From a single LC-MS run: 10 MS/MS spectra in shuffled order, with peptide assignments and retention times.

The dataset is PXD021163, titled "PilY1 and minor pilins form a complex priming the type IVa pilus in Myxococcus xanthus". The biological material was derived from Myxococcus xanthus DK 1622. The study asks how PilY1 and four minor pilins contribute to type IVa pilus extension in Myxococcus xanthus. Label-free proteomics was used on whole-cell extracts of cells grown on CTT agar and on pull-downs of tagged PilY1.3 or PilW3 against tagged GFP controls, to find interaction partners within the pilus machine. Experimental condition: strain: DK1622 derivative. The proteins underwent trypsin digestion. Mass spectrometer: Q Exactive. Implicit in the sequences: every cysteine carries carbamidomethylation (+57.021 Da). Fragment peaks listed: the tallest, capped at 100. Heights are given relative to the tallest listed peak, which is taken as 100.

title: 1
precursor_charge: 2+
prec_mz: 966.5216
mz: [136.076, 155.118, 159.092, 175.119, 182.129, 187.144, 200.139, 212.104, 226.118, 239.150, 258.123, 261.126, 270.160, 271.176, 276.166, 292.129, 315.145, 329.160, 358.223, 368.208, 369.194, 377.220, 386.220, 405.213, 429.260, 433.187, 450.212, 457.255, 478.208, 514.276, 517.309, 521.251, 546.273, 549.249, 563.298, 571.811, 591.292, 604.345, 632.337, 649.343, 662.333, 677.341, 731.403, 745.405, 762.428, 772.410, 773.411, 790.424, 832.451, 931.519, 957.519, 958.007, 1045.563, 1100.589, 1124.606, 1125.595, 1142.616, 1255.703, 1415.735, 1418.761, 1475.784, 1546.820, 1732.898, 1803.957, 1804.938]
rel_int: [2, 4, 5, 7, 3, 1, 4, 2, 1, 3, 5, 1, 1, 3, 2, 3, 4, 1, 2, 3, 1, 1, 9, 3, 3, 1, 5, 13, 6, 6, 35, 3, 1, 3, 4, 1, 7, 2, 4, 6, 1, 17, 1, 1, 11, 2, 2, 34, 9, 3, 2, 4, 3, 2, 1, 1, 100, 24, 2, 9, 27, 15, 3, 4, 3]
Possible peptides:
#1 KAWAGYLPNVTVN[+0.9840]GAITR	99%
Identified fragments:
136.08 immonium Y
159.09 immonium W
175.12 y1
182.13 b2-18
200.14 b2
212.10 PN internal
258.12 AW internal
276.17 y2
292.13 AGY internal
315.15 WAG internal
329.16 AWA internal
358.22 a3
368.21 b3-18
369.19 b3-17
386.22 b3
405.21 AGYL internal
429.26 a4
457.26 b4
478.21 WAGY internal
514.28 b5
517.31 y5
563.30 y11-17^2
571.81 y11^2
632.34 y6
649.34 a6
677.34 b6
731.40 y7
762.43 a7
790.42 b7
832.45 y8
931.52 y9
957.52 precursor-18^2
958.01 precursor-17^2
1045.56 y10
1100.59 b10
1124.61 y11-18
1125.60 y11-17
1142.62 y11
1255.70 y12
1415.74 b13
1418.76 y13
1475.78 y14
1546.82 y15
1732.90 y16
Eluted at 71.0 min

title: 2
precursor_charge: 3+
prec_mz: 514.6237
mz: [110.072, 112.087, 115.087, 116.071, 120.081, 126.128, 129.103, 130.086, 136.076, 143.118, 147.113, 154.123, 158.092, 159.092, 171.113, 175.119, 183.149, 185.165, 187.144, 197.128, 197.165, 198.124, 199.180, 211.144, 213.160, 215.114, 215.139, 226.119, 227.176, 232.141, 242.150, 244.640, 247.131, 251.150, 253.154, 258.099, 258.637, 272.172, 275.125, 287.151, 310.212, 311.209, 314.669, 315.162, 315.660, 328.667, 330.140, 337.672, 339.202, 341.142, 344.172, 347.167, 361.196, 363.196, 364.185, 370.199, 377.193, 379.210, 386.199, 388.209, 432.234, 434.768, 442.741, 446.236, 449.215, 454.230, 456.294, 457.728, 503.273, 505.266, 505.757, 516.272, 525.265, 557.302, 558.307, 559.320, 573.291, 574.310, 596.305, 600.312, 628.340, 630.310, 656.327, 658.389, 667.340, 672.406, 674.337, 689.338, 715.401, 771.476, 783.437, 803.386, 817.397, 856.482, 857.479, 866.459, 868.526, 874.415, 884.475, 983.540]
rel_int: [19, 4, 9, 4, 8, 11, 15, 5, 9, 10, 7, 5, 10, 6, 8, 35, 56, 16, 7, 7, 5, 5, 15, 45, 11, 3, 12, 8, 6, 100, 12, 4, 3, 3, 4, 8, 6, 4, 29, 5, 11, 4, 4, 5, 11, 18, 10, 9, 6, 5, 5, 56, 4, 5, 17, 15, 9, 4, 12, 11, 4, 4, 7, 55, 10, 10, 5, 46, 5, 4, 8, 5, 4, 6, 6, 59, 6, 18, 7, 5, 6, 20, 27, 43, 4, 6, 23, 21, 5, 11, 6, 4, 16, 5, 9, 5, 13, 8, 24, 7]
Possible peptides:
#1 HHIQGTPLVLVN[+0.9840]GR	99%
Identified fragments:
110.07 immonium H
112.09 immonium R-17
158.09 y1-17
175.12 y1
183.15 PL-28 internal
185.17 LV-28 internal
211.14 PL internal
213.16 LV internal
215.11 y2-17
232.14 y2
242.15 IQ internal
247.13 a2
251.15 HI internal
258.64 b4^2
275.13 b2
287.15 b5^2
310.21 PLV internal
328.67 b6-18^2
330.14 y3-17
337.67 b6^2
347.17 y3
370.20 b3-18
377.19 b7-18^2
379.21 HIQ internal
386.20 b7^2
388.21 b3
434.77 y8^2
442.74 b8^2
446.24 y4
516.27 b4
559.32 y5
573.29 b5
656.33 b6-18
658.39 y6
674.34 b6
771.48 y7
856.48 a8
866.46 b8-18
868.53 y8
884.48 b8
983.54 b9
Eluted at 41.1 min

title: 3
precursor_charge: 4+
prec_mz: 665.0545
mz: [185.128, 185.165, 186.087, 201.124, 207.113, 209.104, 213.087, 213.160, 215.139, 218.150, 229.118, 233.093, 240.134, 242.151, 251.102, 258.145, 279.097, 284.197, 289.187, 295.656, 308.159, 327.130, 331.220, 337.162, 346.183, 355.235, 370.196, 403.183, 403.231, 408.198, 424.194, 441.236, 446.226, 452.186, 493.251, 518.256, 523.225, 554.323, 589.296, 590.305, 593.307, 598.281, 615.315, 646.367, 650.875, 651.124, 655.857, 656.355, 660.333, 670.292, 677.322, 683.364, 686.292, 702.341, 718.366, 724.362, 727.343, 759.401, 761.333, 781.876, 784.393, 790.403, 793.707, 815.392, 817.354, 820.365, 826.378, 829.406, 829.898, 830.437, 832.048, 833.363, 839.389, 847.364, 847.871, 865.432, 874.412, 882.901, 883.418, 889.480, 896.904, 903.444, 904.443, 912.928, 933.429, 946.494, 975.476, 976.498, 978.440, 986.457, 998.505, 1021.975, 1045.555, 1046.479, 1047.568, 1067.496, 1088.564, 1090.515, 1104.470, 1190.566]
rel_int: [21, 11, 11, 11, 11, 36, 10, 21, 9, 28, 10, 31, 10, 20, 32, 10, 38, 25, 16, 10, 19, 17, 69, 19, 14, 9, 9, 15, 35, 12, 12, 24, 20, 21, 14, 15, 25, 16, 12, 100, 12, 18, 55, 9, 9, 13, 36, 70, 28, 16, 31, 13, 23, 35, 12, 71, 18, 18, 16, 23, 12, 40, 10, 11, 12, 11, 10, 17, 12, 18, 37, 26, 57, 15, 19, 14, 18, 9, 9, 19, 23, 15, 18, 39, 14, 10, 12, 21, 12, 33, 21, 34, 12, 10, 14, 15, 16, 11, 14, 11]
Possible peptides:
#1 YDAQHAFFN[+0.9840]DTRPEVYSPDNAAK	99%
Identified fragments:
201.12 y2-17
218.15 y2
251.10 a2
279.10 b2
289.19 y3
308.16 y6^2
327.13 PDN internal
337.16 AQH internal
403.23 y4
408.20 AQHA internal
452.19 DAQH internal
518.26 y5
598.28 y6-17
615.32 y6
686.29 b6
702.34 y7
724.36 y13^2
727.34 y19^3
781.88 y14^2
793.71 y21^3
832.05 y22^3
833.36 b7
839.39 y15^2
847.36 b14^2
847.87 b14^2 M+1
896.90 b15^2
912.93 y16^2
978.44 b16^2
986.46 y17^2
1021.98 y18^2
1090.52 y19^2
1190.57 y11
Eluted at 52.6 min

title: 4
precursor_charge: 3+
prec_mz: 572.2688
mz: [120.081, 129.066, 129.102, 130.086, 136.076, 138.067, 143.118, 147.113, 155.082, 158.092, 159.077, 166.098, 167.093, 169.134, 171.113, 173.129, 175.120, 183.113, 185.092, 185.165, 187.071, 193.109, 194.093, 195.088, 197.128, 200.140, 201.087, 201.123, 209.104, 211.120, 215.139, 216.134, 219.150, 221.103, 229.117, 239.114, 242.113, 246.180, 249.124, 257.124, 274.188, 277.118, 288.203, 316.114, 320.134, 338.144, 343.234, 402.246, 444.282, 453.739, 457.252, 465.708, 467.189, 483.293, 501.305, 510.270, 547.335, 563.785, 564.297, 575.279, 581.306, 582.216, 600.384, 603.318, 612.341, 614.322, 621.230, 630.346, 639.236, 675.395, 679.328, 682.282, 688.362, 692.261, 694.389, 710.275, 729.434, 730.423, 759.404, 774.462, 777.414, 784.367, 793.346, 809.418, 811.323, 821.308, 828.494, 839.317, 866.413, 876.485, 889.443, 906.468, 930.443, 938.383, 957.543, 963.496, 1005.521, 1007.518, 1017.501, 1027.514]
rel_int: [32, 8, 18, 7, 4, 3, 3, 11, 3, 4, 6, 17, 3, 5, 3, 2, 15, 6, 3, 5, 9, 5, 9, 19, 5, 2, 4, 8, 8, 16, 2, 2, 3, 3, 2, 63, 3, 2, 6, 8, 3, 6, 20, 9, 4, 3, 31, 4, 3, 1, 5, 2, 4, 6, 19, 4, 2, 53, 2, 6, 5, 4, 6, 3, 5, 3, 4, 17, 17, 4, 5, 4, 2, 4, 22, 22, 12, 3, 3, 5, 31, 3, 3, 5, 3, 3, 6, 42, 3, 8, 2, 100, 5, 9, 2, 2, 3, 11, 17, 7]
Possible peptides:
#1 HAEEN[+0.9840]GAEVFEGTPVK	99%
Identified fragments:
120.08 immonium F
129.10 y1-18
130.09 y1-17
147.11 y1
209.10 b2
246.18 y2
320.13 b3-18
338.14 b3
343.23 y3
444.28 y4
467.19 b4
483.29 y5-18
501.31 y5
582.22 b5
612.34 y6-18
621.23 b6-18
630.35 y6
639.24 b6
682.28 a7
692.26 b7-18
710.28 b7
759.40 y7-18
777.41 y7
811.32 a8
821.31 b8-18
839.32 b8
876.49 y8
938.38 b9
1005.52 y9
Eluted at 37.9 min

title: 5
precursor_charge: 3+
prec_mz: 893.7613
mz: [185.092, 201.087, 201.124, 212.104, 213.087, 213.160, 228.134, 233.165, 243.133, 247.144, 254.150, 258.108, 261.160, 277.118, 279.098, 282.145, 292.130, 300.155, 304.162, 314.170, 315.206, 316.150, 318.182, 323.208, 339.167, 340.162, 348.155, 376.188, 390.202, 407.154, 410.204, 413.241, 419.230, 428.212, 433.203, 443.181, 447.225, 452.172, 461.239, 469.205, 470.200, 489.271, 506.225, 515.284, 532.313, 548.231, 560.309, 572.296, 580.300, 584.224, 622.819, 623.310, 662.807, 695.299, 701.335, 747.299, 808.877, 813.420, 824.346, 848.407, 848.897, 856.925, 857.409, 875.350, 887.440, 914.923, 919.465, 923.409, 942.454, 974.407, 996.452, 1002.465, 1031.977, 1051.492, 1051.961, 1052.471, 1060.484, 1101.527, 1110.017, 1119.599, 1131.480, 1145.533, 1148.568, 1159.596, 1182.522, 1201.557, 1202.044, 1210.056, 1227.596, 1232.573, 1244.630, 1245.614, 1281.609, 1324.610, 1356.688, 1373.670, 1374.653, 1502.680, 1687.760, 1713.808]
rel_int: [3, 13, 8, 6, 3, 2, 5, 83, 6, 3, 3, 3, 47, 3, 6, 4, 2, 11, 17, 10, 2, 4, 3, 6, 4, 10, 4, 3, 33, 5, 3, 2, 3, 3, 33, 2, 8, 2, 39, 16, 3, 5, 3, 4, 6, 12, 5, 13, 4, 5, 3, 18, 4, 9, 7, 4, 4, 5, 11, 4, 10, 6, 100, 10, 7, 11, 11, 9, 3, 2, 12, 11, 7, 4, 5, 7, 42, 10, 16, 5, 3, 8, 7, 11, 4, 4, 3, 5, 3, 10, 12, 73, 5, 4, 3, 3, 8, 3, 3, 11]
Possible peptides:
#1 FIEAVGAYDPNQEPPKVEFN[+0.9840]EER	99%
Identified fragments:
185.09 DP-28 internal
201.09 EA internal
212.10 PN internal
213.09 DP internal
228.13 AVG internal
233.17 a2
243.13 IE internal
258.11 QE internal
261.16 b2
277.12 EF internal
279.10 YD internal
282.15 EAV-18 internal
292.13 GAY internal
300.16 EAV internal
304.16 y2
314.17 IEA internal
323.21 PPK internal
340.16 PNQ internal
348.16 y5^2
376.19 VEF internal
390.20 b3
407.15 GAYD internal
413.24 IEAV internal
433.20 y3
461.24 b4
469.21 PNQE internal
532.31 a5
548.23 y4
560.31 b5
623.31 y10^2
695.30 y5
808.88 y13^2
824.35 y6
848.41 y14-18^2
848.90 y14-17^2
857.41 y14^2
914.92 y15^2
919.47 b17-18^2
923.41 y7
996.45 y16^2
1031.98 y17^2
1051.96 y18-17^2
1052.47 y18-17^2 M+1
1060.48 y18^2
1110.02 y19^2
1145.53 y20^2
1148.57 y9
1210.06 y21^2
1227.60 y10-18
1245.61 y10
1374.65 y11
1713.81 y14
Eluted at 64.0 min

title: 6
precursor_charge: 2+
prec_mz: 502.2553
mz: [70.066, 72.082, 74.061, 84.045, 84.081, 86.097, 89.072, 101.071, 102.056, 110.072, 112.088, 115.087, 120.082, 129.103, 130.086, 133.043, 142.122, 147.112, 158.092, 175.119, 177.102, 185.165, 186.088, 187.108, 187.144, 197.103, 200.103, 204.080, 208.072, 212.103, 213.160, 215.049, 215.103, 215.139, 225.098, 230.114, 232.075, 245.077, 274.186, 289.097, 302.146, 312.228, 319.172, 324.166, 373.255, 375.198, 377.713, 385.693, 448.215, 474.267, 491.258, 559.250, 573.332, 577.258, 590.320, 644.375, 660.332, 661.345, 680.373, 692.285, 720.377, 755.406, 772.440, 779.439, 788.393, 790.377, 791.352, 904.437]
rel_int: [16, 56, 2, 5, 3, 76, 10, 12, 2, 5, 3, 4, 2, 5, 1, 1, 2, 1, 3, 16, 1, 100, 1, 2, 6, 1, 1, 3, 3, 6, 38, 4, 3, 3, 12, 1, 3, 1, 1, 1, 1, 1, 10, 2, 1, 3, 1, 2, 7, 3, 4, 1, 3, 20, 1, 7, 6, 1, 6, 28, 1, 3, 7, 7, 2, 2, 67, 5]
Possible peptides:
#1 VIVN[+0.9840]EEGSR	99%
Identified fragments:
72.08 immonium V
84.05 immonium E-18
86.10 immonium L/I
102.06 immonium E
112.09 immonium R-17
158.09 y1-17
175.12 y1
185.17 a2
187.11 VN[+0.9840]-28 internal
213.16 b2
215.10 VN[+0.9840] internal
245.08 N[+0.9840]E internal
302.15 y3-17
312.23 b3
319.17 y3
448.22 y4
559.25 y5-18
577.26 y5
692.29 y6
791.35 y7
904.44 y8
Eluted at 15.2 min

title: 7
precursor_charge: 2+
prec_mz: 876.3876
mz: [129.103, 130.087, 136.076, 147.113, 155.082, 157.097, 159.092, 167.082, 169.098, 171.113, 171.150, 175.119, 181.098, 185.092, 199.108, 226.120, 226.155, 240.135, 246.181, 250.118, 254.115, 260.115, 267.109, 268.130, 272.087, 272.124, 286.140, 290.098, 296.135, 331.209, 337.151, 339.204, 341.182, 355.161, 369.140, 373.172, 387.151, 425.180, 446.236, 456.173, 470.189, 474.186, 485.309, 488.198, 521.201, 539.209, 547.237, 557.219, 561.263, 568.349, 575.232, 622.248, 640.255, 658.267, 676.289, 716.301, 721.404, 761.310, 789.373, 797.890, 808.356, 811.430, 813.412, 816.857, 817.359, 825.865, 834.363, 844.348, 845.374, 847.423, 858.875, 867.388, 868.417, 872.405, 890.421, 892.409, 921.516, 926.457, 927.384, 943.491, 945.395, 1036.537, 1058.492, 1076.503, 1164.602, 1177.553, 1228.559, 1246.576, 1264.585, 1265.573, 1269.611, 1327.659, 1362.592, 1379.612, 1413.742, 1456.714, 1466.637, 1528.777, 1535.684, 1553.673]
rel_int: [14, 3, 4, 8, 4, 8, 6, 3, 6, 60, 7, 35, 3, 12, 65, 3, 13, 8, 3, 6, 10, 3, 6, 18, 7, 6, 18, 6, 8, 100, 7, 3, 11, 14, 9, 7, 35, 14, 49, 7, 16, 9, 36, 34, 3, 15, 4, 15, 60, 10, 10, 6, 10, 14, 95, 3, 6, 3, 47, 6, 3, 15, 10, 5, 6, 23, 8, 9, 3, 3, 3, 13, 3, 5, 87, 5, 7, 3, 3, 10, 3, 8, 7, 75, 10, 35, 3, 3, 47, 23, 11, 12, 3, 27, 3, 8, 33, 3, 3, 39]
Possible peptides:
#1 TPSSDSTWTLN[+0.9840]DDGVR	99%
Identified fragments:
129.10 GV-28 internal
157.10 GV internal
159.09 immonium W
167.08 PS-18 internal
171.11 a2
175.12 y1
181.10 b2-18
185.09 PS internal
199.11 b2
254.12 PSS-18 internal
268.13 b3-18
272.09 SSD-18 internal
272.12 PSS internal
286.14 b3
290.10 SSD internal
331.21 y3
355.16 b4-18
373.17 b4
387.15 PSSD internal
446.24 y4
470.19 b5-18
474.19 PSSDS internal
488.20 b5
547.24 a6
557.22 b6-18
561.26 y5
575.23 b6
658.27 b7-18
789.37 y7
816.86 y15-18^2
817.36 y15-17^2
825.87 y15^2
844.35 b8-18
867.39 precursor-18^2
872.41 y8-18
890.42 y8
945.40 b9-18
1177.55 y10
1246.58 y11-18
1264.59 y11
1362.59 y12-17
1379.61 y12
1466.64 y13
1553.67 y14
Eluted at 48.7 min

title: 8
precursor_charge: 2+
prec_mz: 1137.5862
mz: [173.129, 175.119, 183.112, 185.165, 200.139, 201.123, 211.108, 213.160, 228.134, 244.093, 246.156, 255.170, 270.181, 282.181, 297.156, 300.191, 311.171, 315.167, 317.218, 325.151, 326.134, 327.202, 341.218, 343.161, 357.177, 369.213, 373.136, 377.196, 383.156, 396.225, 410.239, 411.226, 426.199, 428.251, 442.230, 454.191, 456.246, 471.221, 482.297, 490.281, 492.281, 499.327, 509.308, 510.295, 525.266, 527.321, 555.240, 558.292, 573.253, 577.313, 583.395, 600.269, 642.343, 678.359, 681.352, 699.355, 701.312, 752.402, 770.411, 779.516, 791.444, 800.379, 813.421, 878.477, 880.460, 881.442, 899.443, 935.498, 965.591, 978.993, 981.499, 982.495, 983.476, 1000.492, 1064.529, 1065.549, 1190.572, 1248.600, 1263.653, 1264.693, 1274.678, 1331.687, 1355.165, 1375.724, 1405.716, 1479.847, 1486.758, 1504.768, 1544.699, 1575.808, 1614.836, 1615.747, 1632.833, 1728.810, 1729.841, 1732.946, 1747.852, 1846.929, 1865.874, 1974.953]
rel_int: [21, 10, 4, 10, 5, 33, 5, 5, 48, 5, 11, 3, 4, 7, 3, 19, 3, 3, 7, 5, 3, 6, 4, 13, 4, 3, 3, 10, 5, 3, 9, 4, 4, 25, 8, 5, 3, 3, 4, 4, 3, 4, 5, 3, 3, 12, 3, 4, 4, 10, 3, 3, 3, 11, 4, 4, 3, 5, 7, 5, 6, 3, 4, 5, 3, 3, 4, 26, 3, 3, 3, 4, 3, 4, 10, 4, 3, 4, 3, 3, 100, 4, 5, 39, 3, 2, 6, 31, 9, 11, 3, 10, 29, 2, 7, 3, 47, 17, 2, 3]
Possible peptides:
#1 SIVQVDGAETPLEGSLTSLMAR	99%
Identified fragments:
173.13 a2
175.12 y1
183.11 b2-18
185.17 IV-28 internal
200.14 VQ-28 internal
201.12 b2
213.16 IV internal
228.13 VQ internal
244.09 DGA internal
246.16 y2
282.18 b3-18
300.19 b3
327.20 VQV internal
341.22 IVQ internal
343.16 QVD internal
373.14 DGAE internal
377.20 y3
410.24 b4-18
411.23 b4-17
428.25 b4
442.23 VQVD internal
490.28 y4
499.33 a5
509.31 b5-18
510.30 b5-17
527.32 b5
577.31 y5
642.34 b6
678.36 y6
681.35 b7-18
752.40 b8-18
770.41 b8
791.44 y7
878.48 y8
881.44 b9-18
899.44 b9
935.50 y9
978.99 y19-18^2
982.50 b10-18
983.48 b10-17
1000.49 b10
1064.53 y10
1274.68 y12
1375.72 y13
1486.76 y14-18
1504.77 y14
1575.81 y15
1614.84 y16-18
1632.83 y16
1729.84 y17-18
1747.85 y17
1846.93 y18
Eluted at 96.7 min

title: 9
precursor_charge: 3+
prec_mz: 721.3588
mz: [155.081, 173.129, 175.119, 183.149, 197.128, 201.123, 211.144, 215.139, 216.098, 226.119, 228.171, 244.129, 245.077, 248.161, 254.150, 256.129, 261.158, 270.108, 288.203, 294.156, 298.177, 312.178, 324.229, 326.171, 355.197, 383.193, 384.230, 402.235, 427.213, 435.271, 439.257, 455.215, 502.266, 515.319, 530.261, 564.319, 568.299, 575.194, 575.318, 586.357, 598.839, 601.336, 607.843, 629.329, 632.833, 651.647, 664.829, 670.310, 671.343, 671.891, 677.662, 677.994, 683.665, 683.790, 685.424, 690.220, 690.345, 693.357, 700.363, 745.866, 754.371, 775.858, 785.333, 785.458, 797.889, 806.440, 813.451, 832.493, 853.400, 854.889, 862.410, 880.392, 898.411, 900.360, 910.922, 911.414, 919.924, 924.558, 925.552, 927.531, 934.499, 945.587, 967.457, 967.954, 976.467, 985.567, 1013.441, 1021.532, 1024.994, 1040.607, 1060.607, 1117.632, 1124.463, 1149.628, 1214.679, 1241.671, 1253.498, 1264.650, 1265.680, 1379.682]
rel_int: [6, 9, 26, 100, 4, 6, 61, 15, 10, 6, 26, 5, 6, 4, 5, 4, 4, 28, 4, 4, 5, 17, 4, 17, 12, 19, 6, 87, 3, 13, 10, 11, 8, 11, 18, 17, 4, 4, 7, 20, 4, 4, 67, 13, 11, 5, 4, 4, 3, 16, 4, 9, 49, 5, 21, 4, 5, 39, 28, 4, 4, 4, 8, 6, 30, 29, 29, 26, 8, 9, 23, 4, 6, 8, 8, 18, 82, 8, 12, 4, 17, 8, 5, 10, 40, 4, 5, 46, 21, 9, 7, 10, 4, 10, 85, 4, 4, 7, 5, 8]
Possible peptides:
#1 IPLN[+0.9840]ESQDDKSQIEEFIR	99%
Identified fragments:
175.12 y1
183.15 a2
211.14 b2
216.10 SQ internal
244.13 DK internal
245.08 N[+0.9840]E internal
261.16 FI internal
288.20 y2
324.23 b3
326.17 PLN[+0.9840] internal
435.27 y3
439.26 b4
455.22 PLN[+0.9840]E internal
502.27 y8-18^2
564.32 y4
568.30 b5
575.32 y9^2
632.83 y10^2
670.31 b12-17^2
683.67 y17^3
690.35 y11^2
693.36 y5
745.87 y12-17^2
754.37 y12^2
797.89 y13^2
806.44 y6
853.40 y14-18^2
862.41 y14^2
898.41 b8
910.92 y15-18^2
911.41 y15-17^2
919.92 y15^2
934.50 y7
967.46 y16-18^2
967.95 y16-17^2
976.47 y16^2
1013.44 b9
1021.53 y8
1024.99 y17^2
1149.63 y9
1264.65 y10
1379.68 y11
Eluted at 66.7 min

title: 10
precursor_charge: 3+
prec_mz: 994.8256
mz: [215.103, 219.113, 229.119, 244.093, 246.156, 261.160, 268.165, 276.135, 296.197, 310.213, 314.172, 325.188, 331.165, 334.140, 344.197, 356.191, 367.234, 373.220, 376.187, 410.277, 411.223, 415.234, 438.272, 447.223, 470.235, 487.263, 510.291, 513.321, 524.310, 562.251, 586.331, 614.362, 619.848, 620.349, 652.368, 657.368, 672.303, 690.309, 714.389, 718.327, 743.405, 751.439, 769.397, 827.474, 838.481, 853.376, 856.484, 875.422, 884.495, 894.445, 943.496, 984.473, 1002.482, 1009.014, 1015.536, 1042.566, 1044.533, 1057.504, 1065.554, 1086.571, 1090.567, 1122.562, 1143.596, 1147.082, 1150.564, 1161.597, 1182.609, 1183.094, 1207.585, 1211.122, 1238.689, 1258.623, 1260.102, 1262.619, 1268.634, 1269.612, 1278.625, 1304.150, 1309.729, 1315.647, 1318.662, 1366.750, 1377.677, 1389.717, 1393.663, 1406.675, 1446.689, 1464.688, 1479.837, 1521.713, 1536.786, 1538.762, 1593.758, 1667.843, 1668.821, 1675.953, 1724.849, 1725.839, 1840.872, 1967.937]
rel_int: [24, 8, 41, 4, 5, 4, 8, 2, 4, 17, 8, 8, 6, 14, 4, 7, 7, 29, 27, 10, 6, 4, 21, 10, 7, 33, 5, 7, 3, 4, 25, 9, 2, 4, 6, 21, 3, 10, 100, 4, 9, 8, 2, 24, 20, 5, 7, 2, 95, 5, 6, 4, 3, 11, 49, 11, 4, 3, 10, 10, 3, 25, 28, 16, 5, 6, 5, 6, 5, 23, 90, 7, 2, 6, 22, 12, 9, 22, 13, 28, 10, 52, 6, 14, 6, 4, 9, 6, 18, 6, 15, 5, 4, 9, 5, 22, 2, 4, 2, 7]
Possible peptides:
#1 DLFAN[+0.9840]GAYLRPVAFMGDGAMGLGAVNPTR	99%
Identified fragments:
219.11 FA internal
229.12 b2
244.09 AN[+0.9840]G internal
261.16 LF internal
268.17 PVA internal
334.14 FAN[+0.9840] internal
356.19 y3-17
373.22 y3
376.19 b3
415.23 PVAF internal
447.22 b4
470.24 y4-17
487.26 y4
562.25 b5
586.33 y5
657.37 y6
672.30 b7-18
690.31 b7
714.39 y7
827.47 y8
853.38 b8
884.50 y9
984.47 b19^2
1009.01 y20^2
1015.54 y10
1065.55 y21^2
1086.57 y11
1122.56 b10
1143.60 y12
1147.08 y22^2
1182.61 y23^2
1211.12 y24^2
1258.62 y13
1260.10 y25-17^2
1268.63 y25^2
1304.15 y26^2
1315.65 y14
1377.68 y27^2
1389.72 b13
1446.69 y15
1536.79 b14
1593.76 y16
1667.84 b15
1724.85 b16
1725.84 b16 M+1
1967.94 b19
Eluted at 108.2 min